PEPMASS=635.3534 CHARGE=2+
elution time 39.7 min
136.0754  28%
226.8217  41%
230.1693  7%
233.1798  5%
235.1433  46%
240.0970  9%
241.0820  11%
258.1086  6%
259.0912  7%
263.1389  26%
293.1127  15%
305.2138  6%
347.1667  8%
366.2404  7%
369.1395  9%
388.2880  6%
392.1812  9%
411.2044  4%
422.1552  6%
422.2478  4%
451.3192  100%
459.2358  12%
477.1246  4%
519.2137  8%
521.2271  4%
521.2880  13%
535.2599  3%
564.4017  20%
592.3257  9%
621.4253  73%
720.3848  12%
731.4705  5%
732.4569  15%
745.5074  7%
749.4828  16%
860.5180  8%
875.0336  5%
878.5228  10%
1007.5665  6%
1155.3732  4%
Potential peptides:
1) VYEEQGIK(tmtpro) [0.99]
Mods: a TMTpro tag on K8
Formula: C51[13C]7H93N11[15N]2O18
Explained intensity: 72%
Cleavages seen: 6 of 7
Protein match: fructose-bisphosphate aldolase (fba, Q6MKP8)
Location: 220-227
Precursor neutral mass: 1268.692 Da
Fragment assignments:
136.0754,imm Y
235.1433,a2
240.0970,int EQ-H2O
241.0820,int EE-H2O
258.1086,int EQ
259.0912,int EE
263.1389,b2
293.1127,int YE
305.2138,tag ion
392.1812,b3
422.1552,int YEE
451.3192,y1
521.2271,b4
564.4017,y2
621.4253,y3
731.4705,y4-H2O
732.4569,y4-NH3
749.4828,y4
860.5180,y5-H2O
878.5228,y5
1007.5665,y6

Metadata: Enzymatic digestion was performed using trypsin. Analysis was carried out on Orbitrap Fusion Lumos.